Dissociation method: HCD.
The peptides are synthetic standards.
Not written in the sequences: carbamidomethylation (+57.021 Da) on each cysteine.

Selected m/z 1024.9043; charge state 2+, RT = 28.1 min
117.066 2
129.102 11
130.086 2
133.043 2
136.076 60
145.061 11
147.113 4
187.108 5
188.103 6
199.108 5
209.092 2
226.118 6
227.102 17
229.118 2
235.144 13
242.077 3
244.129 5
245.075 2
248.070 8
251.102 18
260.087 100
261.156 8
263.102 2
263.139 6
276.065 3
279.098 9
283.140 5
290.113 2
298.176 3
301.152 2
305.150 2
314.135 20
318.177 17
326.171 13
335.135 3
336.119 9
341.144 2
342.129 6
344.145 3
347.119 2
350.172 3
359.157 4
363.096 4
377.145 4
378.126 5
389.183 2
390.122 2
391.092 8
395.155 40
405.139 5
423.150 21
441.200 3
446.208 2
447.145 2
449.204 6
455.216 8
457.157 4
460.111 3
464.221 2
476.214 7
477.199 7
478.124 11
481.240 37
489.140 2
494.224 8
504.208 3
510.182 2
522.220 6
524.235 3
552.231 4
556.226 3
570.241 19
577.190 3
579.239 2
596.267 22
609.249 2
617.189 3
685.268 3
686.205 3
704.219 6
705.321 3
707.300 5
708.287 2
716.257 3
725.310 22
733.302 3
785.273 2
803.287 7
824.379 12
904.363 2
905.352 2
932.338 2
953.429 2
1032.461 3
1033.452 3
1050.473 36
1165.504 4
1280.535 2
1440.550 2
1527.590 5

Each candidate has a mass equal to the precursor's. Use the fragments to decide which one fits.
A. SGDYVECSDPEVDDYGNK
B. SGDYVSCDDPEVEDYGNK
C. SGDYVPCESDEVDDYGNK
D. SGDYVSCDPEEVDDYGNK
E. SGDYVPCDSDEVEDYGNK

B, peptide SGDYVSCDDPEVEDYGNK. Matches among the b and y ions: 10 for A, 18 for B, 10 for C, 14 for D and 13 for E.

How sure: 99%
What each peak is: 147.113 y1, 261.156 y2, 318.177 y3, 481.240 y4, 596.267 y5, 725.310 y6, 824.379 y7, 953.429 y8, 1050.473 y9, 1165.504 y10, 1280.535 y11, 1440.550 y12, 1527.590 y13, 145.061 b2, 260.087 b3, 423.150 b4, 522.220 b5, 609.249 b6, 129.102 y1-H2O, 130.086 y1-NH3, 244.129 y2-NH3, 301.152 y3-NH3, 579.239 y5-NH3, 707.300 y6-H2O, 708.287 y6-NH3, 1032.461 y9-H2O, 1033.452 y9-NH3, 242.077 b3-H2O, 405.139 b4-H2O, 504.208 b5-H2O, 117.066 a2, 395.155 a4, 494.224 a5, 187.108 int VS, 199.108 int PE-CO, 209.092 int PE-H2O, 227.102 int PE, 229.118 int EV, 235.144 int YV-CO, 245.075 int ED, 248.070 int SC, 251.102 int DY-CO, 263.139 int YV, 276.065 int CD, 279.098 int DY, 326.171 int PEV, 335.135 int YGN, 336.119 int GDY, 342.129 int DPE, 344.145 int VED, 350.172 int YVS, 363.096 int SCD, 391.092 int CDD, 441.200 int DPEV, 455.216 int PEVE, 457.157 int DDPE, 478.124 int SCDD, 570.241 int PEVED, 733.302 int PEVEDY, 133.043 imm. C(cam), 136.076 imm. Y